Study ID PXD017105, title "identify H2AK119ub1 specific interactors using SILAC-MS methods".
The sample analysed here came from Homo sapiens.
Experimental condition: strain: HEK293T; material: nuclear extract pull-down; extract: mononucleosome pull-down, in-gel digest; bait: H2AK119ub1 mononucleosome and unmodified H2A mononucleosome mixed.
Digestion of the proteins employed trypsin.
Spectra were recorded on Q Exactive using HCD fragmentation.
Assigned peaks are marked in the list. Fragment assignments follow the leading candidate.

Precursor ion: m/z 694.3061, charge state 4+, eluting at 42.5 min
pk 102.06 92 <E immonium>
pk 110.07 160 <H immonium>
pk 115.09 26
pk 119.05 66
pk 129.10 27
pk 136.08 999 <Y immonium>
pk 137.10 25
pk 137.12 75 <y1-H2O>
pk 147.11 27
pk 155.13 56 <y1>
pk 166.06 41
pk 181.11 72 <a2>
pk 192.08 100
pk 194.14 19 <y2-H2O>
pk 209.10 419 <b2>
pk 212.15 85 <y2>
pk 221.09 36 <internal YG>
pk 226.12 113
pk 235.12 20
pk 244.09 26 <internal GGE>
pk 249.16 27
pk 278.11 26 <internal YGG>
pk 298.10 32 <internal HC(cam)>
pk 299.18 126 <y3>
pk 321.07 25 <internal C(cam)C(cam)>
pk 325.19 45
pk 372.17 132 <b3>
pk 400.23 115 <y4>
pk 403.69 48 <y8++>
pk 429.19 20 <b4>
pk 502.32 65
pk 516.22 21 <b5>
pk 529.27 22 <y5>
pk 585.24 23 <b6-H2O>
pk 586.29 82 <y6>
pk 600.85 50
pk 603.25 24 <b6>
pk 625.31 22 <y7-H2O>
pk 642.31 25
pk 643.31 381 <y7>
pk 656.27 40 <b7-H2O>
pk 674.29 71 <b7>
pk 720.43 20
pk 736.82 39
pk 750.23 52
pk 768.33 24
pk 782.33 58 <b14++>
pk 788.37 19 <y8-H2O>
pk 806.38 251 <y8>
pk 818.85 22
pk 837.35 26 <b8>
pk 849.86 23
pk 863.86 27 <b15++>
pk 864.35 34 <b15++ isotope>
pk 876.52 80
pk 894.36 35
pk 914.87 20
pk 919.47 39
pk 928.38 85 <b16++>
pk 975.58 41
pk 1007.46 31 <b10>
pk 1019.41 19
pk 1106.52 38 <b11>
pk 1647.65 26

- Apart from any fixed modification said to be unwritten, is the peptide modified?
  The answer is yes: carbamidomethylation on C13, carbamidomethylation on C14 and a heavy SILAC label on K25.

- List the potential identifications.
  AHYGSSAYGLVHC(cam)C(cam)YEIYGGETSGK(+8)
Match probability: 0.99
Alternatives: none